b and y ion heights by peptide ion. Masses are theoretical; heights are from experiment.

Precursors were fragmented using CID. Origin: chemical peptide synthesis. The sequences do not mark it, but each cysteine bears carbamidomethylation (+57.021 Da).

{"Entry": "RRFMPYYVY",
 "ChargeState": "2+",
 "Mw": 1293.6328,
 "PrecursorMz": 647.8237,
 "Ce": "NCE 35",
 "mz": [281.150,296.163,313.210,344.689,426.221,444.213,460.278,507.753,557.287,591.318,704.329,835.370,851.435,1014.498,1113.566,1138.539],
 "intensity": [5,2,2,2,18,1,1,100,73,7,5,10,5,11,2,1],
 "annotation": ["y2","b4²⁺","b2","b5²⁺","b6²⁺","y3","b3","b7²⁺","b8²⁺","b4","y5","y6","b6","b7","b8","y8"]}

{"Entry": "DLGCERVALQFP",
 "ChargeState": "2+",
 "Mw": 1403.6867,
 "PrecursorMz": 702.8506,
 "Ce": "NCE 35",
 "mz": [263.139,391.198,504.282,507.755,560.284,571.785,575.213,588.795,645.319,674.387,731.314,830.383,901.420,959.531,1014.504,1142.562,1289.631],
 "intensity": [15,4,5,3,2,35,3,9,100,10,2,7,15,1,16,40,11],
 "annotation": ["y2","y3","y4","b9²⁺","y9²⁺","b10²⁺","b5","y10²⁺","b11²⁺","y6","b6","b7","b8","y8","b9","b10","b11"]}

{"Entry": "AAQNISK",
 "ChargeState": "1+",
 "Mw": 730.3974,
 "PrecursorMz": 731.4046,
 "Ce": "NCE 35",
 "mz": [234.145,271.140,347.229,385.183,461.272,498.267,585.299,589.330,660.367],
 "intensity": [6,9,14,54,35,100,23,17,7],
 "annotation": ["y2","b3","y3","b4","y4","b5","b6","y5","y6"]}

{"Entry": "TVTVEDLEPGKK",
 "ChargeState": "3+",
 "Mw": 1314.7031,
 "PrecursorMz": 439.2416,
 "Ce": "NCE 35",
 "mz": [201.123,215.145,336.208,429.282,458.243,507.777,558.325],
 "intensity": [9,2,4,5,2,2,100],
 "annotation": ["b2","y4²⁺","y6²⁺","y4","y8²⁺","y9²⁺","y5"]}

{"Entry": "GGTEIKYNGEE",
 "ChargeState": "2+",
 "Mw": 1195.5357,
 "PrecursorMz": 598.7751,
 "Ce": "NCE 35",
 "mz": [216.098,277.103,334.124,345.140,370.167,426.709,432.217,448.167,458.225,460.727,491.230,525.249,541.754,570.264,586.320,611.231,739.326,749.383,852.410,863.426,920.447,981.452,1049.490],
 "intensity": [4,4,13,19,3,3,4,12,45,10,5,77,45,21,14,15,93,15,65,31,15,15,100],
 "annotation": ["b3","y2","y3","b4","y6²⁺","y7²⁺","b8²⁺","y4","b5","b9²⁺","y8²⁺","b10²⁺","y9²⁺","y10²⁺","b6","y5","y6","b7","y7","b8","b9","y8","b10"]}

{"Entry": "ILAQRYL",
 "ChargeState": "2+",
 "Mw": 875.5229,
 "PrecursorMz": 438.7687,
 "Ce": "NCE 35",
 "mz": [227.175,295.165,298.213,325.685,373.221,382.227,426.271,451.266,579.325,582.372,650.362,745.436,763.446],
 "intensity": [32,2,5,5,5,7,2,4,12,2,100,5,11],
 "annotation": ["b2","y2","b3","y5²⁺","b6²⁺","y6²⁺","b4","y3","y4","b5","y5","b6","y6"]}

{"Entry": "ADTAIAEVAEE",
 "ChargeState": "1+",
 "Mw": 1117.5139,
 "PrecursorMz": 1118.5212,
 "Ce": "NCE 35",
 "mz": [472.240,543.277,576.251,647.288,672.320,760.372,771.388,831.409,842.425,932.457,971.468],
 "intensity": [5,5,3,7,20,3,80,1,66,1,100],
 "annotation": ["b5","b6","y5","y6","b7","y7","b8","y8","b9","y9","b10"]}

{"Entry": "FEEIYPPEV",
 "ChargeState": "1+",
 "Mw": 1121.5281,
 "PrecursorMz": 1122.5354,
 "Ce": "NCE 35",
 "mz": [344.182,441.234,604.298,682.308,717.382,779.361,846.424,1005.456],
 "intensity": [6,100,21,4,1,6,2,24],
 "annotation": ["y3","y4","y5","b5","y6","b6","y7","b8"]}

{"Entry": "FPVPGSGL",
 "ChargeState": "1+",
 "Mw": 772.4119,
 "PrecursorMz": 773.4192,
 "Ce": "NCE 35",
 "mz": [276.155,344.197,430.230,529.298,585.303,626.351,642.325],
 "intensity": [2,1,100,10,3,2,3],
 "annotation": ["y3","b3","y5","y6","b6","y7","b7"]}

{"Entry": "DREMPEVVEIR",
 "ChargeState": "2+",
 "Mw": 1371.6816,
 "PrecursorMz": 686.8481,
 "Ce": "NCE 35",
 "mz": [272.135,288.203,401.178,417.246,516.314,532.218,615.382,629.271,758.314,841.478,857.382,956.451,972.518,1085.493,1101.561,1198.577],
 "intensity": [2,12,2,1,2,2,7,100,5,15,3,4,6,26,6,5],
 "annotation": ["b2","y2","b3","y3","y4","b4","y5","b5","b6","y7","b7","b8","y8","b9","y9","b10"]}

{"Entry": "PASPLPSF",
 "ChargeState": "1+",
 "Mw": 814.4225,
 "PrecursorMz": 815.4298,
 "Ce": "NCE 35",
 "mz": [253.118,256.129,350.171,353.182,463.255,466.266,560.308,563.319,647.340,650.351,718.377],
 "intensity": [5,12,100,6,7,98,93,8,45,25,2],
 "annotation": ["y2","b3","y3","b4","y4","b5","y5","b6","y6","b7","y7"]}